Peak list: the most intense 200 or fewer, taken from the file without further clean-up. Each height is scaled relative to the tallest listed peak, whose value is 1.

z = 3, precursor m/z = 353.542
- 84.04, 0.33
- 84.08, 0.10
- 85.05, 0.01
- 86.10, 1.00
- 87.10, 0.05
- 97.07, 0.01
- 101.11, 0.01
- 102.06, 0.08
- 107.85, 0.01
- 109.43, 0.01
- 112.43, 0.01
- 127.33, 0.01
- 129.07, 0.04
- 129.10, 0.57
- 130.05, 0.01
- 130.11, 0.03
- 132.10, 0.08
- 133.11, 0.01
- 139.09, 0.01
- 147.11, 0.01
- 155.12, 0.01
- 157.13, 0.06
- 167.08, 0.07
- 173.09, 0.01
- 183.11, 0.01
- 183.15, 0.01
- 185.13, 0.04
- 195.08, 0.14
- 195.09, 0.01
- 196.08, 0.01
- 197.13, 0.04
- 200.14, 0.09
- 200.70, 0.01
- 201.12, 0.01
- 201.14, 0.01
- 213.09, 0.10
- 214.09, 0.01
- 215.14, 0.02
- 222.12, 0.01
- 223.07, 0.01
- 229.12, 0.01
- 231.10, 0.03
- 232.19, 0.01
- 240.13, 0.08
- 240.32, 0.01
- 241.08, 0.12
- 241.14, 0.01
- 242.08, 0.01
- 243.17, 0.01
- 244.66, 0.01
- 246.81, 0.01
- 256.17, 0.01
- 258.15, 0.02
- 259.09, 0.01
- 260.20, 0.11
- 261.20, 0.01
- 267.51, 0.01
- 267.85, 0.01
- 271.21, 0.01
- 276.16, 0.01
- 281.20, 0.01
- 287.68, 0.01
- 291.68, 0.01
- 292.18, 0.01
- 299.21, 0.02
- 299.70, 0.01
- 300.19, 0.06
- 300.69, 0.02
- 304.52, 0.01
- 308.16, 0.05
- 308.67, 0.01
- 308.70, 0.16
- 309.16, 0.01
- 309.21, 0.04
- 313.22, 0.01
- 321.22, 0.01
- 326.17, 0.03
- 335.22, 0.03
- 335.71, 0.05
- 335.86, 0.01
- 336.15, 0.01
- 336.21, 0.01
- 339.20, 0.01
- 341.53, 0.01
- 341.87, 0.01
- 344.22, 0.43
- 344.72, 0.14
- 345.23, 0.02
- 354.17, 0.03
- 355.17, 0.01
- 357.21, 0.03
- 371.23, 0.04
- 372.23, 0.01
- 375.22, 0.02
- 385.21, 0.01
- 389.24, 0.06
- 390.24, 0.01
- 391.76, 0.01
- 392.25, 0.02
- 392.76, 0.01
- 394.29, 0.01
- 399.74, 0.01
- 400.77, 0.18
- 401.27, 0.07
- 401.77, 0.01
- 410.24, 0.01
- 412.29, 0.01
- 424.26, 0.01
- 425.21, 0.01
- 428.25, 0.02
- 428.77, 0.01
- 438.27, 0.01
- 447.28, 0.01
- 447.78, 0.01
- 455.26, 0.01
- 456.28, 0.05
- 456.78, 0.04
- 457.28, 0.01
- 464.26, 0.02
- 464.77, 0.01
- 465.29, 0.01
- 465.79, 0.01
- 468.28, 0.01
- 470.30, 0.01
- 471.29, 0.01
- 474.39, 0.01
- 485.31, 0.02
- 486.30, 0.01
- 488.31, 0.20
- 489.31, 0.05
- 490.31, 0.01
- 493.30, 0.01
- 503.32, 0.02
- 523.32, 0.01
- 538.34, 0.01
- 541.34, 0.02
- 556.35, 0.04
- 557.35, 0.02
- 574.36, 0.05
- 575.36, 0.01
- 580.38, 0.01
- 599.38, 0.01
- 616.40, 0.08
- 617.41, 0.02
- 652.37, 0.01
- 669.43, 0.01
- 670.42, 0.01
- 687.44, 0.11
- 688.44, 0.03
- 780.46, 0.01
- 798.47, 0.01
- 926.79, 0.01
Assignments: {"132.10": "y1 +L", "260.20": "y2 +K", "389.24": "y3 +E", "488.31": "y4 +V", "244.66": "y4 2+", "616.40": "y5 +K", "308.70": "y5 2+", "687.44": "y6 +A", "344.22": "y6 2+", "400.77": "y7 2+ +I", "267.51": "y7 3+", "465.29": "y8 2+ +E", "259.09": "b2 +EE", "464.26": "b8 2+", "243.17": "y2-NH3", "371.23": "y3-H2O", "470.30": "y4-H2O", "471.29": "y4-NH3", "299.70": "y5-H2O 2+", "300.19": "y5-NH3 2+", "669.43": "y6-H2O", "335.22": "y6-H2O 2+", "335.71": "y6-NH3 2+", "391.76": "y7-H2O 2+", "392.25": "y7-NH3 2+", "456.28": "y8-H2O 2+", "241.08": "b2-H2O", "425.21": "b4-H2O", "455.26": "b8-H2O 2+", "102.06": "a1", "231.10": "a2", "157.13": "internal-IA-CO", "185.13": "internal-IA", "200.14": "internal-AK", "201.12": "internal-VE-CO", "229.12": "internal-VE", "240.13": "internal-EK-H2O", "258.15": "internal-EK", "299.21": "internal-AKV", "313.22": "internal-IAK", "339.20": "internal-KVE-H2O", "357.21": "internal-KVE", "412.29": "internal-IAKV", "428.25": "internal-AKVE", "485.31": "internal-KVEK", "84.04": "E-H2O immonium", "84.08": "K-NH3 immonium", "86.10": "L/I immonium", "101.11": "K immonium", "85.05": "E-H2O immonium isotope", "87.10": "L/I immonium isotope", "133.11": "y1 isotope", "201.14": "internal-AK isotope", "241.14": "internal-EK-H2O isotope", "242.08": "b2-H2O isotope", "261.20": "y2 isotope", "267.85": "y7 3+ isotope", "300.69": "y5-NH3 2+ isotope", "309.21": "y5 2+ isotope", "336.21": "y6-NH3 2+ isotope", "344.72": "y6 2+ isotope", "345.23": "y6 2+ 2nd isotope", "372.23": "y3-H2O isotope", "390.24": "y3 isotope", "392.76": "y7-NH3 2+ isotope", "401.27": "y7 2+ isotope", "401.77": "y7 2+ 2nd isotope", "456.78": "y8-H2O 2+ isotope", "457.28": "y8-H2O 2+ 2nd isotope", "464.77": "b8 2+ isotope", "465.79": "y8 2+ isotope", "489.31": "y4 isotope", "490.31": "y4 2nd isotope", "617.41": "y5 isotope", "688.44": "y6 isotope"}
Possible peptides:
1. EEIAKVEKL, confident
Calculated monoisotopic mass: 1057.6019 Da
Share of listed intensity explained: 73%
Cleavages seen: 8 of 8

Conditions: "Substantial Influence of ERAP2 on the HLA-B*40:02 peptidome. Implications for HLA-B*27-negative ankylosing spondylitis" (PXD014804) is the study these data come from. The origin of the sample is Homo sapiens. HLA class I peptides immunopurified from 1x10^9 cells with W6/32 antibody, eluted with 1% TFA, 5 kDa filtered; Reprosil C18-Aqua capillary column, 180 min 7-40% acetonitrile gradient, Q Exactive Plus data-dependent MS/MS. Sample conditions: strain: HMy2.C1R transfected with HLA-B*40:02; material: B lymphoblastoid cells; extract: HLA class I-bound peptides (W6/32 immunoaffinity, acid elution). Data were acquired on peptides that had not been treated with a protease. MS2 fragmentation method: HCD.